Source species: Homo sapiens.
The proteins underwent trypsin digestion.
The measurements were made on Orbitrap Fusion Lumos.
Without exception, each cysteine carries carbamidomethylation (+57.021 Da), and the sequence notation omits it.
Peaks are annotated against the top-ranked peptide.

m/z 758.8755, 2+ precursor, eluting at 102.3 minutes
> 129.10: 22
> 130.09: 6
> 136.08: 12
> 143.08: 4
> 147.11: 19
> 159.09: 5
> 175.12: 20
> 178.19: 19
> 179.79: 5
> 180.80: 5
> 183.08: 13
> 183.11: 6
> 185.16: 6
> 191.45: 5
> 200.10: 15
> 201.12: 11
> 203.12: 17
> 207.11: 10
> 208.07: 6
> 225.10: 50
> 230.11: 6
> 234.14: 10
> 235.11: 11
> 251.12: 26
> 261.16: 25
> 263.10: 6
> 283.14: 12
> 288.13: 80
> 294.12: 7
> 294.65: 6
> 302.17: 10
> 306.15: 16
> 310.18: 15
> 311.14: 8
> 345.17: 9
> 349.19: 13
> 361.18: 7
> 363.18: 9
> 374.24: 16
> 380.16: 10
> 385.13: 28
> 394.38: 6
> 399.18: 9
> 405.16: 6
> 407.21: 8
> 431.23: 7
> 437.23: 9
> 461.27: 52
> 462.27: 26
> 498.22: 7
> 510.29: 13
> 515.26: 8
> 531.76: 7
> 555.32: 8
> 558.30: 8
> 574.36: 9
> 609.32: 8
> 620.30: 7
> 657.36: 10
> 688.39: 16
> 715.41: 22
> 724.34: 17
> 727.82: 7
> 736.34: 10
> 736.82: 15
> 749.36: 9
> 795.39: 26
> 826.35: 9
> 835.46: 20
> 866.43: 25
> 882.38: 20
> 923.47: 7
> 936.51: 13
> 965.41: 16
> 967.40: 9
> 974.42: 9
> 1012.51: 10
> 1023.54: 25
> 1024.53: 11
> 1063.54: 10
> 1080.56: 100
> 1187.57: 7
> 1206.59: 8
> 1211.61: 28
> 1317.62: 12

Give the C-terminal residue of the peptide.
Lysine, written K.

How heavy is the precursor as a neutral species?
The m/z less the proton mass (1.00728), all multiplied by 2, is 1515.736 Da.

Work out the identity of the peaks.
| m/z | ion |
|---|---|
| 147.11 | y1 +K |
| 261.16 | y2 +N |
| 374.24 | y3 +L |
| 461.27 | y4 +S |
| 574.36 | y5 +I |
| 688.39 | y6 +N |
| 835.46 | y7 +F |
| 936.51 | y8 +T |
| 1023.54 | y9 +S |
| 1080.56 | y10 +G |
| 1211.61 | y11 +M |
| 306.15 | b3 +ASF |
| 129.10 | y1-H2O |
| 130.09 | y1-NH3 |
| 1063.54 | y10-NH3 |
| 288.13 | b3-H2O |

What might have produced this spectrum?
ASFMGSTFNISLNK
Confidence in the match: 99%